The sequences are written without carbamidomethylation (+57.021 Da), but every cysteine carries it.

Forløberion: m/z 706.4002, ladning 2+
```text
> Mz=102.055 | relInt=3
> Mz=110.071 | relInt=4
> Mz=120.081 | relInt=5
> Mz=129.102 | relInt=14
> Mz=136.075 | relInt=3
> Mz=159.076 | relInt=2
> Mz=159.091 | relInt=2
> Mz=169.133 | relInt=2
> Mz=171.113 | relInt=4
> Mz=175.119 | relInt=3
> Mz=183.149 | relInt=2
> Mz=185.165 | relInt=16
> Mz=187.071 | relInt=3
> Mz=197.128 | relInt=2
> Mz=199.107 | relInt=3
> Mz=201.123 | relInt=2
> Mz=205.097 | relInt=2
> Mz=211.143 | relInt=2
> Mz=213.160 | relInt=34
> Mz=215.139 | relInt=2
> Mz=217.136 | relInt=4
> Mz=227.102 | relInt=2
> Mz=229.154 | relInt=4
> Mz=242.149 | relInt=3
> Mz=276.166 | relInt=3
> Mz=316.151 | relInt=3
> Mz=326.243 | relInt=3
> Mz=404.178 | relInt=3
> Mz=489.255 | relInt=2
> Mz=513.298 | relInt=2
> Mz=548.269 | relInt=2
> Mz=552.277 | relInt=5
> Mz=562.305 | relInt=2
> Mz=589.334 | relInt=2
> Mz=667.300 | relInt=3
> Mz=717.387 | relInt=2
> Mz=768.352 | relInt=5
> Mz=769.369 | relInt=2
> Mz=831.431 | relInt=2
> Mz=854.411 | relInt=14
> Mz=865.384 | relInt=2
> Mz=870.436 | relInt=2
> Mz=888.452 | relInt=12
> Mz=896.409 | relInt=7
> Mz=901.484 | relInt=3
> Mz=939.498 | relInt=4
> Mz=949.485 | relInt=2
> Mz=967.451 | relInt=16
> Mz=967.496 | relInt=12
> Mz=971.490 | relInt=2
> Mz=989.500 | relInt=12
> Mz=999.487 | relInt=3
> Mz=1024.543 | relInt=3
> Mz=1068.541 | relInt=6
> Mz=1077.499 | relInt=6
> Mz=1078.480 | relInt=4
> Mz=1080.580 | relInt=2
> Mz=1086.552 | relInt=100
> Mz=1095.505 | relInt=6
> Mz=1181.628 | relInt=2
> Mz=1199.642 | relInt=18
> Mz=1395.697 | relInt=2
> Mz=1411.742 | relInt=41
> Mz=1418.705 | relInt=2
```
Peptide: VLLPTGNQRAELT (firm)
Modifications: none
Calculated monoisotopic mass: 1410.7831 Da
Mass error: +2.0 ppm
Backbone bonds with an ion: 7 of 12
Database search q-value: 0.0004
Protein: Smoothelin (Smtn, Q921U8)
Taxon: Mus musculus
Precursor neutral mass: 1410.786 Da
Order not shown by the fragments: V1-L2, R9-T13
Peak annotations: 102.055 (y1-H2O) | 159.076 (int TG) | 171.113 (int PT-CO) | 183.149 (int LP-CO) | 185.165 (a2) | 199.107 (int PT) | 211.143 (int LP) | 213.160 (b2) | 215.139 (y2-H2O) | 326.243 (b3) | 589.334 (y5) | 717.387 (y6) | 831.431 (y7) | 870.436 (y8-H2O) | 888.452 (y8) | 971.490 (y9-H2O) | 989.500 (y9) | 1068.541 (y10-H2O) | 1086.552 (y10) | 1181.628 (y11-H2O) | 1199.642 (y11)

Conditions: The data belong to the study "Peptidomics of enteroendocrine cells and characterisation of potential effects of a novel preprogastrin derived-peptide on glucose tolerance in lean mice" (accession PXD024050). Taxon: Mus musculus. Undigested sample; no protease applied. MS/MS acquired on Q Exactive.